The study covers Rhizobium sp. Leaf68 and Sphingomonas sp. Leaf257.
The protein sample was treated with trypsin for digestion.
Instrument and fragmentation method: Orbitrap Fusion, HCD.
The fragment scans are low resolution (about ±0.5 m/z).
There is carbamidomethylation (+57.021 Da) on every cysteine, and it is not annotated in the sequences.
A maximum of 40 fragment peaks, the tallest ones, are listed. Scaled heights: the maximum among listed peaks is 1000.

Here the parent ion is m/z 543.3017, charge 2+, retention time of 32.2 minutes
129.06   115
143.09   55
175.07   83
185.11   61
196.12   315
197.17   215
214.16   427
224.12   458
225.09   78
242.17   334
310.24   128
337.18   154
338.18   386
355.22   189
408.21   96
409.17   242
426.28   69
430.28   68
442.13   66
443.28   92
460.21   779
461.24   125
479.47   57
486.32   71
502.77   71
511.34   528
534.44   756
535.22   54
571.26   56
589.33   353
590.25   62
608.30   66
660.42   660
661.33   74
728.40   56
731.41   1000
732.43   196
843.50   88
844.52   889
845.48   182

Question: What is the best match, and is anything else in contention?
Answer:
- QLIAAEPTSR - firm, 99%

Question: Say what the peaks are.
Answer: 175.07 (y1); 460.21 (y4); 589.33 (y5); 660.42 (y6); 731.41 (y7); 844.52 (y8); 242.17 (b2); 355.22 (b3); 426.28 (b4); 443.28 (y4-NH3); 571.26 (y5-H2O); 224.12 (b2-H2O); 337.18 (b3-H2O); 338.18 (b3-NH3); 408.21 (b4-H2O); 409.17 (b4-NH3); 608.30 (b6-H2O); 214.16 (a2); 534.44 (p-H2O++); 461.24 (y4 isotope); 590.25 (y5 isotope); 661.33 (y6 isotope); 732.43 (y7 isotope); 845.48 (y8 isotope)

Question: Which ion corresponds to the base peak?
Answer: Assignment for m/z 731.41: y7, i.e. the last 7 residues (AAEPTSR), charge 1+.

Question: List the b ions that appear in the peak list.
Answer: b2, b3 and b4.

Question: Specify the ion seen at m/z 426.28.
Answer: What appears at m/z 426.28 is b4, namely the first 4 residues (QLIA), charge 1+.

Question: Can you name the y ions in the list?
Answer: y1, y4, y5, y6, y7 and y8.